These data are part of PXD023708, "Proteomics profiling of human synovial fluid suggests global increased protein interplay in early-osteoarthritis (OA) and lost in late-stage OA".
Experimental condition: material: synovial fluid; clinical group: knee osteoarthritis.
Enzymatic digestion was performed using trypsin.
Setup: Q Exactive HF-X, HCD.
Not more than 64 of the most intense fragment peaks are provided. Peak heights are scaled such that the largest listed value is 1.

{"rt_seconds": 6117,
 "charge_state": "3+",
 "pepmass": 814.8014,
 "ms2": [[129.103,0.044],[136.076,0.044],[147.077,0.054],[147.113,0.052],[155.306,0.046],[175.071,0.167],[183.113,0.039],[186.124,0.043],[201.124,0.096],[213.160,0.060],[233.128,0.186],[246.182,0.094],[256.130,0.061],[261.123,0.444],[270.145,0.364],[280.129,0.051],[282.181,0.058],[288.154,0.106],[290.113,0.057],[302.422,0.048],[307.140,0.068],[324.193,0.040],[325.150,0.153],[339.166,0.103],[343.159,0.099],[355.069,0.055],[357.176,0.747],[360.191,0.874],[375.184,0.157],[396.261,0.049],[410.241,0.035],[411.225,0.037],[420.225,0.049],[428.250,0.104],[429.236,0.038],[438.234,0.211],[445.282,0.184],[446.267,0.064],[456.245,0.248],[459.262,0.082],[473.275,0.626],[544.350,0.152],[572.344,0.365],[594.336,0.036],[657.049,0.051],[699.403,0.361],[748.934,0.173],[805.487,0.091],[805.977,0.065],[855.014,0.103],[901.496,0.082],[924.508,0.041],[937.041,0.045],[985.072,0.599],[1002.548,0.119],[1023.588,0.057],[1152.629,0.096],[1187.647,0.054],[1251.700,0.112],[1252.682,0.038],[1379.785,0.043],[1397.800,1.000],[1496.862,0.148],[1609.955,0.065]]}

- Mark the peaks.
  147.11  y1
246.18  y2
901.50  y8
1002.55  y9
1187.65  y10
594.34  y10^2+
1397.80  y12
699.40  y12^2+
1496.86  y13
748.93  y13^2+
1609.96  y14
805.49  y14^2+
855.01  y15^2+
175.07  b2
288.15  b3
375.18  b4
129.10  y1-18
1379.79  y12-18
270.15  b3-18
357.18  b4-18
456.25  b5-18
147.08  a2
183.11  int(SL-18)
201.12  int(SL)
213.16  int(VI)
233.13  int(PY-28)
261.12  int(PY)
360.19  int(VPY)
396.26  int(PLK[Carbamidomethyl])
459.26  int(VPYV)
473.28  int(PYVI)
572.34  int(PYVIV)
136.08  Y immonium

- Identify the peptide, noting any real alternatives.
  - SSLSVPYVIVPLK[Carbamidomethyl]TGLQEVEVK (strong, 90%)

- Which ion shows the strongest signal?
  m/z 1397.800: y12, the last 12 residues (PLKTGLQEVEVK), charge 1+.

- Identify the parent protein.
  Complement C3 (C3, P01024), residues 892 to 913.